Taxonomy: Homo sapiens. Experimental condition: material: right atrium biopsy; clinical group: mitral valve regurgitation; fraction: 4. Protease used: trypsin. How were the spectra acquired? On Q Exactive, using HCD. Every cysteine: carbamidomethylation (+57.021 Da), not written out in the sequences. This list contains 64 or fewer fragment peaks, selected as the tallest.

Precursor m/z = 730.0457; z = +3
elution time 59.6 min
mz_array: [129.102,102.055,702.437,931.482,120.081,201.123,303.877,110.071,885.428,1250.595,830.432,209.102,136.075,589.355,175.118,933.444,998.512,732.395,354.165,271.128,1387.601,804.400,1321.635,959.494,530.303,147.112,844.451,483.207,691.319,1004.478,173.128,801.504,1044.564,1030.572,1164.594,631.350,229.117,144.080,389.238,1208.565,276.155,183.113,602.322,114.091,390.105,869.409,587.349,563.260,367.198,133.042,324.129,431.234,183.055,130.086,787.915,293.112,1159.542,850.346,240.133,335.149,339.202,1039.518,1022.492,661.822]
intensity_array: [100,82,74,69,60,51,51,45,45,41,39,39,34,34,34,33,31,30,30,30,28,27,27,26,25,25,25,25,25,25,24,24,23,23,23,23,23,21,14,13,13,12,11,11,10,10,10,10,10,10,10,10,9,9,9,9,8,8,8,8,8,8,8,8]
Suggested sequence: [Formyl]-IETELRDICNDVLSLLEK
P(correct): 85%
Runners-up: none close
Modifications: formylation on the N-terminus; Monoisotopic mass: 2187.1093 Da; Explained intensity: 41%; Bond coverage: 12 of 17; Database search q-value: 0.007; Source protein: 14-3-3 protein zeta/delta (YWHAZ, P63104); Residues: 86-103
Fragment ions:
147.11	y1 +K
276.16	y2 +E
389.24	y3 +L
589.36	y5 +SL
702.44	y6 +L
801.50	y7 +V
1030.57	y9 +ND
787.92	y13++
844.45	y14++ +L
959.49	y16++ +TE
271.13	b2 +[Formyl]-IE
885.43	b7
998.51	b8 +I
1387.60	b11 +CND
129.10	y1-H2O
130.09	y1-NH3
354.17	b3-H2O
483.21	b4-H2O
114.09	a1
390.11	internal CND
102.06	immonium E
133.04	immonium C(cam)